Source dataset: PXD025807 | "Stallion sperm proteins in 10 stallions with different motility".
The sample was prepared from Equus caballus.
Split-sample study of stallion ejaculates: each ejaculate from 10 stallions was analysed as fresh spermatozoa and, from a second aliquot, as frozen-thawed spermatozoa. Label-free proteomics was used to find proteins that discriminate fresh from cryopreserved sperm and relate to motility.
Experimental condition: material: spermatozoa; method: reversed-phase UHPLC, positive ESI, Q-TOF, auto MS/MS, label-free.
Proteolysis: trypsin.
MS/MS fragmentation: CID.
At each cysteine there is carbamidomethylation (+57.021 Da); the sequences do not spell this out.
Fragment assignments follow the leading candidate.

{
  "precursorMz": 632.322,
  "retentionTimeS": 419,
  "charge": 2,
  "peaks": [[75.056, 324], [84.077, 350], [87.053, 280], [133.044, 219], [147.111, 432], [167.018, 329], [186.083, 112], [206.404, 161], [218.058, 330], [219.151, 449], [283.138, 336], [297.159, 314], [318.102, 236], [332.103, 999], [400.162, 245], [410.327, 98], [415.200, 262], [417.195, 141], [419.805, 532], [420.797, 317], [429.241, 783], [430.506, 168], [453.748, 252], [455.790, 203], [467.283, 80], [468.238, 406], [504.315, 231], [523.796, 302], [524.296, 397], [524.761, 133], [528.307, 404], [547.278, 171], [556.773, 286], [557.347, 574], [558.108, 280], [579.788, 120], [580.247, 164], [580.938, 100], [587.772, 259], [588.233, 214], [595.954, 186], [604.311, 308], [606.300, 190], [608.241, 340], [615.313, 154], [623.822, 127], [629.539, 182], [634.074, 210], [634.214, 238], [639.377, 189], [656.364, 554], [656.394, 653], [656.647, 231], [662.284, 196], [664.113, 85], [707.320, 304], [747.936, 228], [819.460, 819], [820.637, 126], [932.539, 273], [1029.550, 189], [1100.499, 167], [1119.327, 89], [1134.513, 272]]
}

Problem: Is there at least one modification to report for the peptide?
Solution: Negative.

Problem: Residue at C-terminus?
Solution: K (lysine).

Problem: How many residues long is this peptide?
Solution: Number of residues: 11.

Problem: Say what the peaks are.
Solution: 147.111: y1 +K | 429.241: y4 +PNA | 557.347: y5 +K | 656.394: y6 +V | 819.460: y7 +Y | 932.539: y8 +L | 523.796: y9 2+ +N | 218.058: b2 +GC | 332.103: b3 +N | 608.241: b5 +LY | 707.320: b6 +V | 639.377: y6-NH3 | 1029.550: y9-NH3 | 1100.499: b10-NH3 | 580.247: a5 | 623.822: parent-NH3 2+ | 283.138: int PNA | 504.315: int LYVK | 87.053: imm N | 524.296: y9 2+ 13C

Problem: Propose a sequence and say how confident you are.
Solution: {"GCNLYVKPNAK": "99%"}

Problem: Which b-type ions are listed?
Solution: b2, b3, b5 and b6.

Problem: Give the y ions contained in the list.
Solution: y1, y4, y5, y6, y7, y8 and y9.

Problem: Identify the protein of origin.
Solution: Sperm acrosome associated 5 (LOC100061578, F6YP75), residues 146 to 156.

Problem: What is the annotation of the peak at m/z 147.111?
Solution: The peak at m/z 147.111 is assigned to y1, which represents the last residue (K), charge 1+.